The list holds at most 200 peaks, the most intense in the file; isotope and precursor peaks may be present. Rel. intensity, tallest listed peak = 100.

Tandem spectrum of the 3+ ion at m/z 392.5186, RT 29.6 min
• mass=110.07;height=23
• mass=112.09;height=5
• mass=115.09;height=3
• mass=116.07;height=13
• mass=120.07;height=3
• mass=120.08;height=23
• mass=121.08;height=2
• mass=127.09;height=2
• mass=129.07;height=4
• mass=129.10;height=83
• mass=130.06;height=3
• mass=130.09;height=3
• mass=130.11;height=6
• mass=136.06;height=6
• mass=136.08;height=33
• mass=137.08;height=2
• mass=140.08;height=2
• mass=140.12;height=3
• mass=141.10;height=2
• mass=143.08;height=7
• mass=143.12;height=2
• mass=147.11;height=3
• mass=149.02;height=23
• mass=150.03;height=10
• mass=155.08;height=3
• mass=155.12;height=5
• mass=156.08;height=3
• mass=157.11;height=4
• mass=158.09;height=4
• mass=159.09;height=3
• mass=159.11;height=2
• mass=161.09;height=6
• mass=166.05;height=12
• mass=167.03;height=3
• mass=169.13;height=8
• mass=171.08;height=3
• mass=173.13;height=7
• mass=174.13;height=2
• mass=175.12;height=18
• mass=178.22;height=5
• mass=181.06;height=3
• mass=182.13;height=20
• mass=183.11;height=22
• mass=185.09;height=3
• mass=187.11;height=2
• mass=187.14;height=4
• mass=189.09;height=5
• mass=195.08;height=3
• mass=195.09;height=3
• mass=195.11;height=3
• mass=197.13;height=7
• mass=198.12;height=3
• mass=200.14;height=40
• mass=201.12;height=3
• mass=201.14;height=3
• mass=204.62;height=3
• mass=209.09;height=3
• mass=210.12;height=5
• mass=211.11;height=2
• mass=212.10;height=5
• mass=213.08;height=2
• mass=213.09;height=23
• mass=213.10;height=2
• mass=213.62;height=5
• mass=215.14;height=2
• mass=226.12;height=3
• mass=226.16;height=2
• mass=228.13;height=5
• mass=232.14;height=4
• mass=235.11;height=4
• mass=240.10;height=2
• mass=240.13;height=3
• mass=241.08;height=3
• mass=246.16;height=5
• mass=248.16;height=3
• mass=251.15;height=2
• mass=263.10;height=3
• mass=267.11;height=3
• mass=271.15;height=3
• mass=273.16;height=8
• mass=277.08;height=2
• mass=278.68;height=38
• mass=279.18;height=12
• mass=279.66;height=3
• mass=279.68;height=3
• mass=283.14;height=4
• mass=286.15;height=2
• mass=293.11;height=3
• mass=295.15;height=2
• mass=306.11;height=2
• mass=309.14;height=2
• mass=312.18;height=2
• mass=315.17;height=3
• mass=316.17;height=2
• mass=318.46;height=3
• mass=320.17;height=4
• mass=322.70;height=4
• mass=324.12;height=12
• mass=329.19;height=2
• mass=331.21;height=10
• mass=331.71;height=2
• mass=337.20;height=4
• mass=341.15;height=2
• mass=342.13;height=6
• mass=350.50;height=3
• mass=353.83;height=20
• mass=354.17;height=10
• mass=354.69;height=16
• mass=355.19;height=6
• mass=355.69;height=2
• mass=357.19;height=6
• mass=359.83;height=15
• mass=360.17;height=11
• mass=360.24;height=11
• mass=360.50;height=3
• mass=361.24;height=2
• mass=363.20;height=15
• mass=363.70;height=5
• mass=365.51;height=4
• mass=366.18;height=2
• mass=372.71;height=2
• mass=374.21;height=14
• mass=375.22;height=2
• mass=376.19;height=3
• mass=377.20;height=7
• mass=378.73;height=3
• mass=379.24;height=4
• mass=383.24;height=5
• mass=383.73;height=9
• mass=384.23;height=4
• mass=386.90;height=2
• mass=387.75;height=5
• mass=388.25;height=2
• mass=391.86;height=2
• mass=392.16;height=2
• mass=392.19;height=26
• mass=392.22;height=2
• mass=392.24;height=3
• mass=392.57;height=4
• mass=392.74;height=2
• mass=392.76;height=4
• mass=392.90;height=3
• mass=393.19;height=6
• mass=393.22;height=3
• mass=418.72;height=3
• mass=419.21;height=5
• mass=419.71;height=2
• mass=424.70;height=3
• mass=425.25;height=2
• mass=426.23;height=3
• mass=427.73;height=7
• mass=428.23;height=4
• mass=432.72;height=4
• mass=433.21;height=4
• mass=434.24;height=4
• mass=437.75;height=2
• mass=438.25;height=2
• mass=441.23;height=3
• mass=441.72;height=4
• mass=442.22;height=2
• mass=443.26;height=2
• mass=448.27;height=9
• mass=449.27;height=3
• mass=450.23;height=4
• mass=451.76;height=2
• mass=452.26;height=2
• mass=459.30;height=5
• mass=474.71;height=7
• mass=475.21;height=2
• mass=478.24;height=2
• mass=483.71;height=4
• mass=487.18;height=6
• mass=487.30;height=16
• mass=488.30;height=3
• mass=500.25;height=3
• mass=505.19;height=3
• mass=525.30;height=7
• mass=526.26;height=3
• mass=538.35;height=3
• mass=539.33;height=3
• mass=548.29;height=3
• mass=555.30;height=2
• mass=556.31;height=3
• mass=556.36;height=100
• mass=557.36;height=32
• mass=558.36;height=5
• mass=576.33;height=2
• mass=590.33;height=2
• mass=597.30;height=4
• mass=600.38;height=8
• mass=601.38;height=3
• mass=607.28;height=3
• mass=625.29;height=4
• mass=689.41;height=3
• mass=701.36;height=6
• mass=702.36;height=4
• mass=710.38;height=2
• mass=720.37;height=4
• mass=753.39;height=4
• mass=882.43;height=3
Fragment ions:
- b2, 200.14
- imm Y, 136.08
- imm F, 120.08
- b2-NH3, 183.11
- b2-H2O, 182.13
- y1, 166.05
- b6^2, 377.20
- b4-NH3^2, 213.62
- b7^2, 441.72
- b6, 753.39
- b7-NH3^2, 433.21
- b7-H2O^2, 432.72
- b4-NH3, 426.23
- b2 iso1, 201.14
- b7, 882.43
- b5, 590.33
- y2-NH3, 277.08
- b7^2 iso1, 442.22
- b4, 443.26
- imm F iso1, 121.08
- b4-H2O, 425.25
- imm Y iso1, 137.08
Interpretation: KAKDFYEQM(ox) (leaning)
Further peaks fit a co-eluting peptide: RYKQLLQAR [z=3] - y1 175.12, y2 246.16, b2 320.17, y3 374.21, b3 448.27, y4 487.30, b4 576.33, y5 600.38, b5 689.41

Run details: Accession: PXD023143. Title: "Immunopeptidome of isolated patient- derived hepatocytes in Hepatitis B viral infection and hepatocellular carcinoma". The material is from Homo sapiens. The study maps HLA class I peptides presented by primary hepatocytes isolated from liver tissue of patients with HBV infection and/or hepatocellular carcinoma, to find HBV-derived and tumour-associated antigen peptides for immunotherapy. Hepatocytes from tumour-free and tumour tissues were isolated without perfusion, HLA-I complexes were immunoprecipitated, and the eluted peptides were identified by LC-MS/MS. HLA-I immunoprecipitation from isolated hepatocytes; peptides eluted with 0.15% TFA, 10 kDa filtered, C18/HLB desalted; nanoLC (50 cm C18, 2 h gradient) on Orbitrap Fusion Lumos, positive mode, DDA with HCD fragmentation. The sample: extract: HLA-I bound peptides (immunoprecipitation). The spectra come from peptides that were not subjected to protease digestion. Spectra were recorded on Orbitrap Fusion Lumos using HCD fragmentation.